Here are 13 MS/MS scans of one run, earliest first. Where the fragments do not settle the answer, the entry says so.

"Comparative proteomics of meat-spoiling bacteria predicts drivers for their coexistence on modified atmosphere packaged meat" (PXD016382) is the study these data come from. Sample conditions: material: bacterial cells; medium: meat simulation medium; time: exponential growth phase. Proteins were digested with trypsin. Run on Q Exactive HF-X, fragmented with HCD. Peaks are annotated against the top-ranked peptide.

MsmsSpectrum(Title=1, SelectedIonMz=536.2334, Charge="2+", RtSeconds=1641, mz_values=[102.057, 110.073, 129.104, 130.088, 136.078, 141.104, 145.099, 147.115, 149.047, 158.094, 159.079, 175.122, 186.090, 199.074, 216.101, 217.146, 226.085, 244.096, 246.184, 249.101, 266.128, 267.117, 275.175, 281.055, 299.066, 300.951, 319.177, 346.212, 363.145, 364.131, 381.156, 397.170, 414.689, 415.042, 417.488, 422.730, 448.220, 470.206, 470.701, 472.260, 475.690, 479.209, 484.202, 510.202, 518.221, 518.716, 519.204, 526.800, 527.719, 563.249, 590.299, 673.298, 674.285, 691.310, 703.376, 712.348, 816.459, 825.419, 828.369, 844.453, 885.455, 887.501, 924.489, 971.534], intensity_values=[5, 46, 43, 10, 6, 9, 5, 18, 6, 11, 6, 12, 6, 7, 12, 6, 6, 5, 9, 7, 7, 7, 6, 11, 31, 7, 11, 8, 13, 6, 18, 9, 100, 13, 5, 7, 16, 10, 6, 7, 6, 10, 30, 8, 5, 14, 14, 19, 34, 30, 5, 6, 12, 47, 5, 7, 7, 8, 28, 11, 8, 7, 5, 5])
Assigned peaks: Imm-E = 102.057; Imm-H = 110.073; y_1-NH3 = 158.094; y_1 = 175.122; a_2 = 216.101; b_2-H2O = 226.085; b_2 = 244.096; int. HQ = 266.128; y_3 = 319.177; b_3-H2O = 363.145; b_3-NH3 = 364.131; b_3 = 381.156; y_7 2+ = 414.689; y_4 = 448.220; y_8-H2O 2+ = 470.206; y_8-NH3 2+ = 470.701; y_8 2+ = 479.209; int. EHQD = 510.202; p-NH3 2+ = 527.719; y_5 = 563.249; y_6-H2O = 673.298; y_6-NH3 = 674.285; y_6 = 691.310; y_7 = 828.369
Possible sequences: {"NEHQDESGR": "firm"}
Modifications: none
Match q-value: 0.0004
Neutral mass: 1070.452 Da

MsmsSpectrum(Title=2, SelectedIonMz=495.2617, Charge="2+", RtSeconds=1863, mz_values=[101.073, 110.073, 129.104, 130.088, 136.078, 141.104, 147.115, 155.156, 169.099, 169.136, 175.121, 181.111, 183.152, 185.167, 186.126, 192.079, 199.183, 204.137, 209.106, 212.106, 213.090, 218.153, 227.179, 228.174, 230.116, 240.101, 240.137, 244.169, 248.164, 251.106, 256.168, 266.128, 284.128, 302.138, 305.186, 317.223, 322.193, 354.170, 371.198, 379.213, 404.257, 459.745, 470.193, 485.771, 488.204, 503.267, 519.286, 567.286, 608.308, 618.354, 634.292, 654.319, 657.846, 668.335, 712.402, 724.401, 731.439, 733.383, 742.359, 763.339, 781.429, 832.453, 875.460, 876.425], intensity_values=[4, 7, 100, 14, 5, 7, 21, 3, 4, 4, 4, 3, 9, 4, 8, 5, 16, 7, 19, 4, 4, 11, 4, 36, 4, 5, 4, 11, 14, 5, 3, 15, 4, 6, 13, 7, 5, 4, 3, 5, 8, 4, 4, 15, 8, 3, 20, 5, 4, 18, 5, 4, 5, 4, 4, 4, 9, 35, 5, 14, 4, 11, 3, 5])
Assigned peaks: Imm-H = 110.073; y_1-H2O = 129.104; y_1-NH3 = 130.088; y_1 = 147.115; a_2 = 181.111; b_2 = 209.106; y_2 = 248.164; b_3 = 322.193; y_7 2+ = 459.745; y_4 = 567.286; y_5 = 668.335; b_6 = 742.359
Possible sequences: {"AHITFD(cam)TK": "fair"}
Neutral mass: 988.509 Da

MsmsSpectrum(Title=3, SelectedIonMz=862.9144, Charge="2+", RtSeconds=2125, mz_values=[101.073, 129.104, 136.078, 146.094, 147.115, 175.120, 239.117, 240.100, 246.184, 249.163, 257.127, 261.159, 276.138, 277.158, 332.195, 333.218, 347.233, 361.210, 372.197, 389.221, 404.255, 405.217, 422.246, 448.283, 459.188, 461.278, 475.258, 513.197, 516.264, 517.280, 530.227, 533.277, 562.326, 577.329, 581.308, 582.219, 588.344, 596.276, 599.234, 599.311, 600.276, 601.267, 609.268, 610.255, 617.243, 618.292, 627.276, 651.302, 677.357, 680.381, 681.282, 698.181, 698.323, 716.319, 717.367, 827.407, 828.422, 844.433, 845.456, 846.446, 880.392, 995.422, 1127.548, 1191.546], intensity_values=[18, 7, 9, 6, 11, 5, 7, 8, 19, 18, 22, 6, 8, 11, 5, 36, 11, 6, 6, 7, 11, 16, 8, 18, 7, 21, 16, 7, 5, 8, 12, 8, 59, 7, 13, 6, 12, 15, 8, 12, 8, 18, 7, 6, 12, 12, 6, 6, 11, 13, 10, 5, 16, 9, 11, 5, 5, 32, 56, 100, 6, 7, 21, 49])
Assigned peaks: Imm-Q = 101.073; Imm-Y = 136.078; y_1 = 175.120; a_2 = 249.163; b_2 = 277.158; b_3 = 405.217; y_4 = 517.280; b_4 = 533.277; y_10 2+ = 596.276; y_11-H2O 2+ = 651.302; b_7-NH3 = 827.407; b_7 = 844.433; y_7 = 880.392; y_8 = 995.422; y_10-CH4SO = 1127.548; y_10 = 1191.546
Possible sequences: {"YLQQPVDM(ox)TDVNER selected as M+1": "firm"}
Modifications: oxidation on M8
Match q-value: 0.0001
Neutral mass: 1723.814 Da (M+1 peak)

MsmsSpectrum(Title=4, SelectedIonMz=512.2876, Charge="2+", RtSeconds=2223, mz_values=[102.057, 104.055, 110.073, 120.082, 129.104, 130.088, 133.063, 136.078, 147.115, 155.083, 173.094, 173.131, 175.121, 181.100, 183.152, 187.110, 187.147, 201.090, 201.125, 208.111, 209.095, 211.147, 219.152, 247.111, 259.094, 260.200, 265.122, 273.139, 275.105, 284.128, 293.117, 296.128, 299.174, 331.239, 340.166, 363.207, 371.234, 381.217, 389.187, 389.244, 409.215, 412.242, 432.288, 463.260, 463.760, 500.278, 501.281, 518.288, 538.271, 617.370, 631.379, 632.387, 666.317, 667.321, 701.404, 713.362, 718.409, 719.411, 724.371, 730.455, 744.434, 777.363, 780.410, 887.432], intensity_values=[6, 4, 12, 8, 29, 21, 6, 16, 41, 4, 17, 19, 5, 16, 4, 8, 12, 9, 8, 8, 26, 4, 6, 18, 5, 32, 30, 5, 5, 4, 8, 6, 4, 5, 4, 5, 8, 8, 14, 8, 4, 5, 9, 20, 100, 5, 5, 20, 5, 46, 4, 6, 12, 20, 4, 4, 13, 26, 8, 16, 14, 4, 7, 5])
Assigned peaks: a_1 = 102.057; y_1-H2O = 129.104; y_1-NH3 = 130.088; Imm-Y = 136.078; y_1 = 147.115; y_2 = 260.200; a_2 = 265.122; b_2-H2O = 275.105; b_2 = 293.117; int. IGQ = 299.174; y_3 = 331.239; y_4 = 432.288; y_6 = 617.370; y_7 = 730.455
Possible sequences: {"EYIGQTALK selected as M+1": "firm"}
Modifications: none
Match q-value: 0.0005
Species: Leuconostoc gasicomitatum
Neutral mass: 1022.561 Da (M+1 peak)

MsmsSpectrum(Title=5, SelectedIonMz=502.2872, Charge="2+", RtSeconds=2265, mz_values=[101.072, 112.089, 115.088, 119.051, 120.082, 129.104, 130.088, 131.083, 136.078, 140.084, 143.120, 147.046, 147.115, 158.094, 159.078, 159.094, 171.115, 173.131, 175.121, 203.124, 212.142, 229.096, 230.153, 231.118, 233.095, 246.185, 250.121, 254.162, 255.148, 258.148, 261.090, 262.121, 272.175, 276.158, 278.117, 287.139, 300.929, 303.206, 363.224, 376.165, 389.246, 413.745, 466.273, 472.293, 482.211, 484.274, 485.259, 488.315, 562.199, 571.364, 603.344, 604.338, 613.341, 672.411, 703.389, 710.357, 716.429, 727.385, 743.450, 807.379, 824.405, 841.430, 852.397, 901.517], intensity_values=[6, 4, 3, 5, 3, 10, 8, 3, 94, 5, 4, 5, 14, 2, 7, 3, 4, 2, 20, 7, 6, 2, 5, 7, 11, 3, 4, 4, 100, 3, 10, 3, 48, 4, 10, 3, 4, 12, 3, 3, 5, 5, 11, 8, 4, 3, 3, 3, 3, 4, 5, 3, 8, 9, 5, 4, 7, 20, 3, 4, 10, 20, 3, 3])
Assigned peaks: Imm-Q = 101.072; y_1-H2O = 129.104; y_1-NH3 = 130.088; a_2 = 131.083; y_1 = 147.115; b_2 = 159.078; y_2-H2O = 258.148; y_2 = 276.158; b_3 = 287.139; y_3 = 389.246; y_7-H2O 2+ = 413.745; y_4 = 488.315; y_5 = 603.344; y_6 = 716.429; y_8 = 901.517
Possible sequences: {"TGQLDVIEK selected as M+1": "good"}
Modifications: none
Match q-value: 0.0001
Neutral mass: 1002.560 Da (M+1 peak)

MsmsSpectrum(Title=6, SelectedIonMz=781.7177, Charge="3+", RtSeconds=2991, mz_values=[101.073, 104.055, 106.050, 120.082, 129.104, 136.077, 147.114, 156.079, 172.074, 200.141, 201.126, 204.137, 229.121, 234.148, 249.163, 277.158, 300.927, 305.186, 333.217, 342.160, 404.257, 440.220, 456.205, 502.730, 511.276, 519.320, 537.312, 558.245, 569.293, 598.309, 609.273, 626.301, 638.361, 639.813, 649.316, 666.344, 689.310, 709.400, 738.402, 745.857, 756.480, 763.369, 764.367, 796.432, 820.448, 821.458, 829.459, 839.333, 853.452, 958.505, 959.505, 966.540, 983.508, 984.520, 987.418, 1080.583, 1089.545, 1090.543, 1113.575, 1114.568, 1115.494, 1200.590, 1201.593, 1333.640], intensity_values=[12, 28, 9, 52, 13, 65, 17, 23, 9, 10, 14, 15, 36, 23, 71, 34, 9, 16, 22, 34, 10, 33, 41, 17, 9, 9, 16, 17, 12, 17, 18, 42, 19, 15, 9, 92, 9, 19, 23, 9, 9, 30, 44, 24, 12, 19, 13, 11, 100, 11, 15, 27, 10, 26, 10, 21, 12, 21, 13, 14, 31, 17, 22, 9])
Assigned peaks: Imm-Q = 101.073; Imm-F = 120.082; y_1-H2O = 129.104; Imm-Y = 136.077; y_1 = 147.114; a_2 = 249.163; b_2 = 277.158; y_3 = 333.217; y_5 = 537.312; b_10 2+ = 558.245; y_6 = 638.361; y_7 = 709.400; y_8 = 796.432; y_9 = 853.452; y_10 = 966.540; b_9 = 987.418; y_11 = 1080.583; b_10 = 1115.494
Possible sequences: {"YLADGHESNQFNLGSATGFSVK selected as M+1": "firm"}
Modifications: none
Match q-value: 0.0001
Neutral mass: 2342.131 Da (M+1 peak)

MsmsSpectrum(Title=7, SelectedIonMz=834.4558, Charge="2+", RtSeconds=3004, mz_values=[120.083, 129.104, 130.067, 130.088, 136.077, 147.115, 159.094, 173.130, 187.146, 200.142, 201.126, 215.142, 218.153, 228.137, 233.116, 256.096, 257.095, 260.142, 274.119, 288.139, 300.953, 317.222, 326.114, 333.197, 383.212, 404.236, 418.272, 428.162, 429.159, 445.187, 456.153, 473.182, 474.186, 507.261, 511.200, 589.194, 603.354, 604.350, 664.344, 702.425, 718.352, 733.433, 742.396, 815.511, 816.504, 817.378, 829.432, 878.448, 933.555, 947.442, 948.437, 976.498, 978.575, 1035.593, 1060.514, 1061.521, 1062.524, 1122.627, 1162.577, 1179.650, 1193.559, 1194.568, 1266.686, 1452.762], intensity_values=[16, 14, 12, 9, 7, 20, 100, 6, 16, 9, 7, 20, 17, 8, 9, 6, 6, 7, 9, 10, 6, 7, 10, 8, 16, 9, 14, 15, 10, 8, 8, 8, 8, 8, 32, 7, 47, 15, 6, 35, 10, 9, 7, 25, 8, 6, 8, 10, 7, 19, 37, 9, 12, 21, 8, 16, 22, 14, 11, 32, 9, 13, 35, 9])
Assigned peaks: y_1-H2O = 129.104; y_1-NH3 = 130.088; Imm-Y = 136.077; y_1 = 147.115; Imm-W = 159.094; a_2 = 187.146; y_2-H2O = 200.142; y_2-NH3 = 201.126; b_2 = 215.142; y_2 = 218.153; int. TW-CO = 260.142; int. TW = 288.139; y_3 = 317.222; b_3-H2O = 383.212; y_4 = 418.272; y_6 = 603.354; y_7 = 702.425; y_8 = 815.511; y_9 = 978.575; y_10 = 1035.593; y_11 = 1122.627; y_12 = 1179.650; y_13 = 1266.686; y_14 = 1452.762
Possible sequences: {"LTWSGSGYIVGQTVAK selected as M+1": "firm"}
Modifications: none
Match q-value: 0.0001
Neutral mass: 1666.897 Da (M+1 peak)

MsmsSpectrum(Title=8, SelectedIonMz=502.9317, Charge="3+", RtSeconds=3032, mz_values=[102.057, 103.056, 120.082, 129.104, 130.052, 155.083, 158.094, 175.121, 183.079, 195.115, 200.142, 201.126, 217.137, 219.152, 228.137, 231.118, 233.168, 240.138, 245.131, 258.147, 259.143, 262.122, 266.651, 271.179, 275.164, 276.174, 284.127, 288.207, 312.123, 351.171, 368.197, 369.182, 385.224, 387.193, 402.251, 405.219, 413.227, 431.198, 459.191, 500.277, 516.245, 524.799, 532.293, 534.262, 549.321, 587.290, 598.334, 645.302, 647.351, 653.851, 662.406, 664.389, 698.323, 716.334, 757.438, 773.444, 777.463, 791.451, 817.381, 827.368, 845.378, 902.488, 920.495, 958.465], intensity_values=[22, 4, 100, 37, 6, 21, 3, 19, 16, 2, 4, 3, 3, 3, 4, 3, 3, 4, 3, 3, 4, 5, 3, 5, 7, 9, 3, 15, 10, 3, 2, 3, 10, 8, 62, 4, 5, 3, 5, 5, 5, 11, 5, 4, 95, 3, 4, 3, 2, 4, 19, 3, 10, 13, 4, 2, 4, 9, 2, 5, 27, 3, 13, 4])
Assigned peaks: a_1 = 102.057; Imm-F = 120.082; y_1-NH3 = 158.094; y_1 = 175.121; b_2-H2O = 183.079; int. NL-CO = 200.142; int. NL = 228.137; int. KE-H2O = 240.138; int. KE = 258.147; int. FN = 262.122; y_4-NH3 2+ = 266.651; y_2-NH3 = 271.179; y_4 2+ = 275.164; int. FK = 276.174; a_3 = 284.127; y_2 = 288.207; b_3 = 312.123; int. KEE-H2O = 369.182; y_3-NH3 = 385.224; int. KEE = 387.193; y_3 = 402.251; int. FKE = 405.219; a_4 = 431.198; b_4 = 459.191; int. KEEL = 500.277; y_8 2+ = 524.799; y_4-NH3 = 532.293; int. FKEE = 534.262; y_4 = 549.321; b_5 = 587.290; y_9 2+ = 598.334; y_10 2+ = 653.851; y_5 = 662.406; b_6-H2O = 698.323; b_6 = 716.334; y_6-H2O = 773.444; y_6 = 791.451; a_7 = 817.381; b_7-H2O = 827.368; b_7 = 845.378; y_7-H2O = 902.488; y_7 = 920.495; b_8 = 958.465
Possible sequences: {"EAE(-h2o)FKEELFNLR": "good"}
Modifications: dehydration on E3
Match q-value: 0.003
Species: Leuconostoc gelidum
Neutral mass: 1505.773 Da

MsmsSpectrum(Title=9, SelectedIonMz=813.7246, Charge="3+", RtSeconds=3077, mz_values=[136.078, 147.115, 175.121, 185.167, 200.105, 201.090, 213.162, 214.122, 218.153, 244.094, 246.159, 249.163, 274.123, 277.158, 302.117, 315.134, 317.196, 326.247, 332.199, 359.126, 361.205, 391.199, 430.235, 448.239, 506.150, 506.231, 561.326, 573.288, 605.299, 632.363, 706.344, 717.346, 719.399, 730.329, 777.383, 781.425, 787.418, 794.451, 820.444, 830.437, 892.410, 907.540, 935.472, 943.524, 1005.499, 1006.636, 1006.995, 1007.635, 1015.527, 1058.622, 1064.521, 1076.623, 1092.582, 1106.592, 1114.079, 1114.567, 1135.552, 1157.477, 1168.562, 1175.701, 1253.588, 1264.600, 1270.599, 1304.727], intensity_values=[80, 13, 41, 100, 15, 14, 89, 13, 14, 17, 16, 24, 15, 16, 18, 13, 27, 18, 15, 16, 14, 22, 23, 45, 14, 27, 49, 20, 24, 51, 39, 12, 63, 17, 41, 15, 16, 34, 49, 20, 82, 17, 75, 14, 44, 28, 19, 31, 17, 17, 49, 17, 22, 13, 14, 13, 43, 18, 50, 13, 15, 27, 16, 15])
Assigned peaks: Imm-Y = 136.078; y_1 = 175.121; int. GVG = 214.122; y_3 = 391.199; y_4 = 506.231; y_5 = 605.299; y_6 = 706.344; b_8 = 730.329; y_7 = 777.383; y_8 = 892.410; y_9 = 1005.499; y_10 = 1168.562; b_15 = 1270.599
Possible sequences: {"SGNPSMGVGAGNGAIYLDATVDTDR selected as M+1": "good"}
Modifications: none
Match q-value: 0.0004
Species: Leuconostoc gelidum
Neutral mass: 2438.152 Da (M+1 peak)

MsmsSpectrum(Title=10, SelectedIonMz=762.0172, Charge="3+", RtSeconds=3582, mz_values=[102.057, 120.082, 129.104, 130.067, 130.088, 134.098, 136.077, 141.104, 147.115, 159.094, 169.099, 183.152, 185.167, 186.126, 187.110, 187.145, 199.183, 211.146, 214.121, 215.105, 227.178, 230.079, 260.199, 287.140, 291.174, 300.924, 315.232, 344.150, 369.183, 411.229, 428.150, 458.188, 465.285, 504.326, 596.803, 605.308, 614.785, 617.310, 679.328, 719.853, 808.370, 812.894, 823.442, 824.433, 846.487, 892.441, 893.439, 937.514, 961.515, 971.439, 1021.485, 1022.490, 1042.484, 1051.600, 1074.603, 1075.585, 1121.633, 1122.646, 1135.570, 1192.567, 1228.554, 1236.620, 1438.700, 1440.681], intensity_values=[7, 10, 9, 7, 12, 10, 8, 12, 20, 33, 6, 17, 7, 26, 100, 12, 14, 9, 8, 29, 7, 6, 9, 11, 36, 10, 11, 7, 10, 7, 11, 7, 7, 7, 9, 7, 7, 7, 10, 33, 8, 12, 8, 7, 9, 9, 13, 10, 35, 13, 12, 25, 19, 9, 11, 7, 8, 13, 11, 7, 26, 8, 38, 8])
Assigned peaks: Imm-E = 102.057; y_1-H2O = 129.104; y_1-NH3 = 130.088; Imm-Y = 136.077; y_1 = 147.115; Imm-W = 159.094; int. PI-CO = 183.152; a_2 = 187.110; int. PI = 211.146; b_2 = 215.105; int. DN = 230.079; b_3 = 344.150; y_3 = 411.229; y_9 2+ = 614.785; y_5 = 679.328; y_11 2+ = 719.853; y_6 = 808.370; y_12 2+ = 812.894; y_7 = 971.439; y_8 = 1042.484; y_9 = 1228.554; y_11 = 1438.700
Possible sequences: {"N(deam)VEDNSWPIWAYEHMYTK": "good", "NVEDN(deam)SWPIWAYEHMYTK": "speculative"}
Modifications: deamidation on N1
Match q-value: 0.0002
Neutral mass: 2283.030 Da

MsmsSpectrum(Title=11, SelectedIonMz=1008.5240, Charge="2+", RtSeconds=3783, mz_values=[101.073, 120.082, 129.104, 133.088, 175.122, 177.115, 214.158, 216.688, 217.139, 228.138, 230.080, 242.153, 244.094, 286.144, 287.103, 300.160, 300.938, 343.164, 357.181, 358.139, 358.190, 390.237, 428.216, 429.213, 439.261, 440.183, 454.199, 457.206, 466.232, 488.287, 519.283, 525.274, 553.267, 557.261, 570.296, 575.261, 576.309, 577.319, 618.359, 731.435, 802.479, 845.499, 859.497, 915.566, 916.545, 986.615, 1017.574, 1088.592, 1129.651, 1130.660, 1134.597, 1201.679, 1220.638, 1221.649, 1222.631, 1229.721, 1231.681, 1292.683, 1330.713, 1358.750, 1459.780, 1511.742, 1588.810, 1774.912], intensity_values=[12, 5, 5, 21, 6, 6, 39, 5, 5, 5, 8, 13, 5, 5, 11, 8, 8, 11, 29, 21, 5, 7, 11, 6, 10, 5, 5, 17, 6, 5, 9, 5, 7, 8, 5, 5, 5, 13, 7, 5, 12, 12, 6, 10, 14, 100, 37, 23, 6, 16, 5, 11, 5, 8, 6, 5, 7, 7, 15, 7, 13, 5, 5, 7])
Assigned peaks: a_1 = 101.073; y_1-H2O = 129.104; a_2 = 214.158; b_2 = 242.153; int. LDA = 300.160; b_3 = 357.181; y_4 = 390.237; b_4 = 428.216; y_5 = 519.283; b_5 = 557.261; y_6 = 618.359; y_7 = 731.435; y_8 = 802.479; y_9 = 915.566; y_11 = 1129.651; y_13 = 1358.750; y_14 = 1459.780; y_15 = 1588.810; y_17 = 1774.912
Possible sequences: {"(cam)-ALDAETNDDVIALVEAATK": "fair"}
Neutral mass: 2015.033 Da

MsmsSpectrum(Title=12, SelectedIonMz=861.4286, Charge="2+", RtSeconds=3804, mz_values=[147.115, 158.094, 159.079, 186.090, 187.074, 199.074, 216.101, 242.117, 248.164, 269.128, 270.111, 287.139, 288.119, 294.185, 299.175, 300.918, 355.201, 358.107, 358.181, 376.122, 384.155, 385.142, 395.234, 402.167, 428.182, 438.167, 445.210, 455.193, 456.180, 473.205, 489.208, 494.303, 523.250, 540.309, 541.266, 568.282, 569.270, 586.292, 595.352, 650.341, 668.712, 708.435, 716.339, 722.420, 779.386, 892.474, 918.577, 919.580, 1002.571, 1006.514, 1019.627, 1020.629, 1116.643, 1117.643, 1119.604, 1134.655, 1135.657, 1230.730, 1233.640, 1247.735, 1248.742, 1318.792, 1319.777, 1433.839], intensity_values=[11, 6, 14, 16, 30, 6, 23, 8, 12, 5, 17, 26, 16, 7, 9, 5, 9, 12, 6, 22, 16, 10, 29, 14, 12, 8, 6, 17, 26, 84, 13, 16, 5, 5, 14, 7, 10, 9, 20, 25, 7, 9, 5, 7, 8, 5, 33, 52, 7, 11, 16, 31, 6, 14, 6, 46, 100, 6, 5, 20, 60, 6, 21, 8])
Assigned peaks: y_1 = 147.115; y_2 = 294.185; b_3-H2O = 358.107; b_3 = 376.122; b_4 = 489.208; y_5 = 650.341; b_6 = 716.339; y_6 = 779.386; y_7 = 892.474; y_8 = 1006.514; y_9 = 1119.604; y_10 = 1233.640
Possible sequences: {"(fo)-MSELNLNIEPMQFK": "speculative", "MS(fo)ELNLNIEPMQFK": "speculative"}
Neutral mass: 1720.843 Da

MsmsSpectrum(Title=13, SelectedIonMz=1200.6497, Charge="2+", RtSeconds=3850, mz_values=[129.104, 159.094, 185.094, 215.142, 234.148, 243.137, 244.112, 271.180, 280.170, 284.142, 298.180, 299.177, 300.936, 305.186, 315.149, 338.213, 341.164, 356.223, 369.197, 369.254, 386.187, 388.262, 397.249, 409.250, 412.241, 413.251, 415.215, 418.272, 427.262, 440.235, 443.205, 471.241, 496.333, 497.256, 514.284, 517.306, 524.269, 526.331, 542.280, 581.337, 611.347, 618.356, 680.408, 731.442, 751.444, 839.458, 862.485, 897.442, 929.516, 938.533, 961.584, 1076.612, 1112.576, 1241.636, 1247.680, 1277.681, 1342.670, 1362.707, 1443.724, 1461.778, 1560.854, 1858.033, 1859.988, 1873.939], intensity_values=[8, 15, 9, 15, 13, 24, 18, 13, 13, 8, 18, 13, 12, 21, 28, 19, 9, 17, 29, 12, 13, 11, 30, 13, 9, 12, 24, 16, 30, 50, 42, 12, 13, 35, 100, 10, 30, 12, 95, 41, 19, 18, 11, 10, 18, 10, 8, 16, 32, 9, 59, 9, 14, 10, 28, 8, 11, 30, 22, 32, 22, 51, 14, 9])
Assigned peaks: y_1-H2O = 129.104; Imm-W = 159.094; int. PS = 185.094; y_2 = 234.148; b_2 = 244.112; int. PSI-H2O = 280.170; int. PSI = 298.180; int. AAGV = 299.177; y_3 = 305.186; b_3 = 315.149; b_4 = 386.187; int. VPSI = 397.249; a_5 = 415.215; y_4 = 418.272; int. IVVD = 427.262; b_5 = 443.205; a_6 = 514.284; b_6-H2O = 524.269; b_6 = 542.280; y_5 = 581.337; int. PSIVVD = 611.347; y_6 = 680.408; y_7 = 751.444; b_9 = 839.458; y_18 2+ = 929.516; y_9 = 961.584; y_10 = 1076.612; y_12 = 1247.680; y_13 = 1362.707; y_14 = 1461.778; y_15 = 1560.854; y_18 = 1858.033
Possible sequences: {"GWAAGVPSIVVDGNDPIAVYLASK selected as M+1": "firm"}
Modifications: none
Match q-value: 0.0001
Neutral mass: 2399.285 Da (M+1 peak)